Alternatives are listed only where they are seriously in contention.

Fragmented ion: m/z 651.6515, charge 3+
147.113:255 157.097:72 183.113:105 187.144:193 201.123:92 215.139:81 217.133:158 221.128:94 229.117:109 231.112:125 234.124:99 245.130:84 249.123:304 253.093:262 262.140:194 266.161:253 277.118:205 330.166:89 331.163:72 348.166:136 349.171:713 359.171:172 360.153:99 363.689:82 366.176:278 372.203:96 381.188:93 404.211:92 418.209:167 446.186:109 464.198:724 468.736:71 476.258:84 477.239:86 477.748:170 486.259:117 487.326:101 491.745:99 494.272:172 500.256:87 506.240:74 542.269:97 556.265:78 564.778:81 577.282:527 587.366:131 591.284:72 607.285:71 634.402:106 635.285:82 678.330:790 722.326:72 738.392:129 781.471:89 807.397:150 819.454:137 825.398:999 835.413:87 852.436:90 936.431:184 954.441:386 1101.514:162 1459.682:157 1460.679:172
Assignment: LN(+0.98)HKPFNFEFTIDSDK (confidence 0.95)
PTMs: deamidation on N2
Elemental formula: C90H129N21O28
Theoretical neutral mass: 1951.9316 Da
Mass error: +0.6 ppm
Cleavages seen: 13 of 15
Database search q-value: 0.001
Source protein: Larval serum protein 1 gamma chain (Lsp1gamma, P11997)
Location: 559-574
Species: Drosophila melanogaster
Neutral mass: 1951.933 Da
Stretches of unproven order: L1-N2, P5-F6
Assigned peaks:
147.113	y1
262.140	y2
349.171	y3
464.198	y4
577.282	y5
678.330	y6
825.398	y7
954.441	y8
1101.514	y9
1459.682	y12
229.117	b2
366.176	b3
494.272	b4
738.392	b6
852.436	b7
500.256	b8++
564.778	b9++
331.163	y3-H2O
446.186	y4-H2O
936.431	y8-H2O
348.166	b3-H2O
476.258	b4-H2O
835.413	b7-NH3
418.209	b7-NH3++
491.745	b8-NH3++
556.265	b9-NH3++
201.123	a2
187.144	internal-TI-CO
215.139	internal-TI
217.133	internal-PF-CO
221.128	internal-FT-CO
231.112	internal-FT-H2O
245.130	internal-PF
249.123	internal-FT
253.093	internal-N(+0.98)H
266.161	internal-HK
277.118	internal-FE
330.166	internal-TID
359.171	internal-PFN
381.188	internal-N(+0.98)HK
506.240	internal-PFNF
635.285	internal-PFNFE
1460.679	y12 isotope

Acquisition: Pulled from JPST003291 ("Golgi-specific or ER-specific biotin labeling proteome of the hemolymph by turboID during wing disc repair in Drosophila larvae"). This one is from Drosophila melanogaster. The proteins were cleaved with trypsin. MS instrument: Q Exactive | fragmentation: HCD.